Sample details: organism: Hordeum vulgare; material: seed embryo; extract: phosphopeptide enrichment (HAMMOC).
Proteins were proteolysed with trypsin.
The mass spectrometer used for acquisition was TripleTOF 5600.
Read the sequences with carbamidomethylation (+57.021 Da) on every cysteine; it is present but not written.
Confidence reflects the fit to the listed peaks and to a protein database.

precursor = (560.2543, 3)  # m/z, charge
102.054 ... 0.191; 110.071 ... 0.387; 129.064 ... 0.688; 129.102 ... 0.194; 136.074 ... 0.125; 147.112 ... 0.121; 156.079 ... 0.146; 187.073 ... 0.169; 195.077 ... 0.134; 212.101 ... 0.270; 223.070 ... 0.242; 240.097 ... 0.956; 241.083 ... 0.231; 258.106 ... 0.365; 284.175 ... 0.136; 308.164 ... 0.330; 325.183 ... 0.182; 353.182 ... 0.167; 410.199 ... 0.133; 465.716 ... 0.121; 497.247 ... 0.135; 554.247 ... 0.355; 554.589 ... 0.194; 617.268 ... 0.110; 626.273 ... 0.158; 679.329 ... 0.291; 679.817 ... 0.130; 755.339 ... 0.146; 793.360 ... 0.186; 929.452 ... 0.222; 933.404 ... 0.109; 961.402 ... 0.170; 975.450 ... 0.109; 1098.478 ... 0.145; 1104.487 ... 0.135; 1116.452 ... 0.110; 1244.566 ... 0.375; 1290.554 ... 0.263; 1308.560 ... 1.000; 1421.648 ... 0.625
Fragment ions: y1 +K (147.112), y2 +H (284.175), y5 +EM(+15.99)G (617.268), y10^2 (626.273), y11 +G (1308.560), y12 +L (1421.648), b2 +EQ (258.106), y1-H2O (129.102), y8-CH4SO (929.452), y8-H2O (975.450), y9-H2O (1104.487), y11-CH4SO (1244.566), y11-H2O (1290.554), b2-H2O (240.097), b2-NH3 (241.083), b3-H2O (353.182), b4-H2O (410.199), a1 (102.054), precursor-H2O^3 (554.247), immonium H (110.071), immonium Y (136.074)
Best hit: EQLGEEGYREM(+15.99)GHK (90%)
Modifications: oxidation on M11 | Mass error: -0.4 ppm | Bond coverage: 6 of 13 | Order taken from the database: E1-Q2, E5-R9, E10-G12